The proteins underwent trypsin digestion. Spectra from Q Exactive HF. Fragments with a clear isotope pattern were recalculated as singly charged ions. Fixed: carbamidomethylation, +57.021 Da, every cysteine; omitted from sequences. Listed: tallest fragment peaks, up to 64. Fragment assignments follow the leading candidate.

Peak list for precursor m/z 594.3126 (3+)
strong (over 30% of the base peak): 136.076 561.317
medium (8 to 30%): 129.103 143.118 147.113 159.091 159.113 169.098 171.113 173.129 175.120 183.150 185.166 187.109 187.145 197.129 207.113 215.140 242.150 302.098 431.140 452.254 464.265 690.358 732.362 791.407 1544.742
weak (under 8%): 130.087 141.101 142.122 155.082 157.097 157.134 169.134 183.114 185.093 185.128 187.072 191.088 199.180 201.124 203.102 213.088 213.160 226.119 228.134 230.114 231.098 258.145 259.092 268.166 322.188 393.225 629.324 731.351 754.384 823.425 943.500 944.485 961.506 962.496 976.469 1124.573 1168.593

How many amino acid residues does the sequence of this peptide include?
Residue count: 16.

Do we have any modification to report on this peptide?
No, there is none to report.

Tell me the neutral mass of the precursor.
A neutral mass of 1779.916 Da follows from (m/z − 1.00728) × 3.

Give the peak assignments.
[(175.120, "y1 +R"), (322.188, "y2 +F"), (393.225, "y3 +A"), (464.265, "y4 +A"), (561.317, "y5 +P"), (690.358, "y6 +E"), (791.407, "y7 +T"), (961.506, "y9 +GL"), (1124.573, "y10 +Y"), (187.109, "b2 +SV"), (943.500, "y9-H2O"), (944.485, "y9-NH3"), (732.362, "y13-H2O++"), (169.098, "b2-H2O"), (159.113, "a2"), (143.118, "int. GL-CO"), (171.113, "int. GL"), (185.166, "int. VL-CO"), (187.145, "int. LT-CO"), (197.129, "int. LT-H2O"), (203.102, "int. TE-CO"), (213.088, "int. TE-H2O"), (213.160, "int. VL"), (215.140, "int. LT"), (230.114, "int. QT"), (231.098, "int. TE"), (242.150, "int. LQ"), (136.076, "imm Y")]

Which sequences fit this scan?
SVLQTQYGLTEPAAFR
Conf.: 99%